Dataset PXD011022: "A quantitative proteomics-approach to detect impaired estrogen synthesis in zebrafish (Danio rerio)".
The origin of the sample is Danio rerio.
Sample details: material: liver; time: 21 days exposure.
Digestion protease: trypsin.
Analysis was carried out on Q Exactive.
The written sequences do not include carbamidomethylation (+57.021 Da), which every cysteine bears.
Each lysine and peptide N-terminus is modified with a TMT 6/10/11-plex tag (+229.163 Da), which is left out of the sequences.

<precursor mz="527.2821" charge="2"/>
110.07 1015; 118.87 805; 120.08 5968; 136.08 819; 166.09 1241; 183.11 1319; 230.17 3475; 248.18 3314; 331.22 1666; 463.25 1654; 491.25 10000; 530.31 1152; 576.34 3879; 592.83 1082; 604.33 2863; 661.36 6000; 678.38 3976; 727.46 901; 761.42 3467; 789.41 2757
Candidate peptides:
  TCLGQVF - tentative, 50%
  TCIGQVF - tentative, 50%
The I/L forms fit the peaks equally well.
Fragment assignments, assuming the first:
* 120.08 = imm. F
* 166.09 = y1
* 230.17 = intact tag
* 331.22 = b1
* 463.25 = a2
* 491.25 = b2
* 576.34 = a3
* 604.33 = b3
* 661.36 = b4
* 761.42 = a5
* 789.41 = b5